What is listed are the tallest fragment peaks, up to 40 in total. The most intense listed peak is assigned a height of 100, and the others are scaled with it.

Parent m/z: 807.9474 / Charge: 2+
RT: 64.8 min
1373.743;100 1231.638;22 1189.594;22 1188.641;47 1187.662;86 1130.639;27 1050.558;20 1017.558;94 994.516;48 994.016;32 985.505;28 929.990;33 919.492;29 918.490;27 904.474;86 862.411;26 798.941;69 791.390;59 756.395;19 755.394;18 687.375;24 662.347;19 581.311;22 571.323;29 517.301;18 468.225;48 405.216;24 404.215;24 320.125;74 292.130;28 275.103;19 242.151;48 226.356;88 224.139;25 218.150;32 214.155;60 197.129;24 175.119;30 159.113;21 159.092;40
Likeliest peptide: QLWGLLIEETEKR
Estimated probability: 99%
Runners-up: none
PTMs: none | Chemical formula: C73H119N19O22 | Calculated mass: 1613.8777 Da | Mass error: +1.6 ppm | Matched intensity: 53% | Bonds covered: 8 of 12 | Organism: Homo sapiens
Peak labels: imm W 159.092; y1 175.119; a2 214.155; b2-18 224.139; b2 242.151; b4-17 468.225; b5-17 581.311; y5 662.347; y11(2+) 687.375; y6 791.390; p-18(2+) 798.941; y7 904.474; y8 1017.558; y9 1130.639; y10 1187.662; y11 1373.743

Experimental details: Derived from Homo sapiens. Conditions of this sample: strain: MCF7; material: cells; extract: pan-14-3-3 immunoprecipitation. Digest: trypsin. Spectra were recorded on Orbitrap Exploris 480 using HCD fragmentation.